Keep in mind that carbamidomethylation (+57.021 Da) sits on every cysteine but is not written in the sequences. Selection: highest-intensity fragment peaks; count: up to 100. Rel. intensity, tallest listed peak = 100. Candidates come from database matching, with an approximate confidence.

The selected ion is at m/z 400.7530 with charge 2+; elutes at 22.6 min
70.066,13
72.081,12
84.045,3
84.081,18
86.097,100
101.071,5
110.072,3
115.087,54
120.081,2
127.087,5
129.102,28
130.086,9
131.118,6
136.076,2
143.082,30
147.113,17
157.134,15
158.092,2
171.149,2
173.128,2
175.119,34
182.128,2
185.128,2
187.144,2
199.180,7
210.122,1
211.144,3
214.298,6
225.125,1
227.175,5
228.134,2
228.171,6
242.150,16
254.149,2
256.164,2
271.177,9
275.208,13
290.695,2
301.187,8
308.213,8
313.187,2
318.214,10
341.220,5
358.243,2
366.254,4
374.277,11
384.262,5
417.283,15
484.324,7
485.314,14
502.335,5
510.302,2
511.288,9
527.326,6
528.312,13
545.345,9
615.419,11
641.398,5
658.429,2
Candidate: AALQVK(carb)K, 0.90
Modified residues: carbamylation on K6
Share of listed intensity explained: 67%
Cleavages seen: 5 of 6
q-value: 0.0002
Stretches of unproven order: none
Annotation: 72.081 [imm. V]; 84.045 [imm. Q-NH3]; 84.081 [imm. K-NH3]; 86.097 [imm. L/I]; 101.071 [imm. Q]; 115.087 [a2+]; 129.102 [y1-H2O+]; 130.086 [y1-NH3+]; 143.082 [b2+]; 147.113 [y1+]; 157.134 [internal AL-CO]; 185.128 [internal AL]; 228.134 [internal QV]; 228.171 [a3+]; 242.150 [internal LQ]; 256.164 [b3+]; 271.177 [internal VK(carb)]; 301.187 [y2-NH3+]; 313.187 [internal ALQ]; 318.214 [y2+]; 341.220 [internal LQV]; 417.283 [y3+]; 527.326 [y4-H2O+]; 528.312 [y4-NH3+]; 545.345 [y4+]; 641.398 [y5-NH3+]; 658.429 [y5+]

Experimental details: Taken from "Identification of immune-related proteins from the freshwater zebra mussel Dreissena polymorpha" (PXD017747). organism=Dreissena polymorpha. Digested with trypsin. Instrument of acquisition: Q Exactive HF.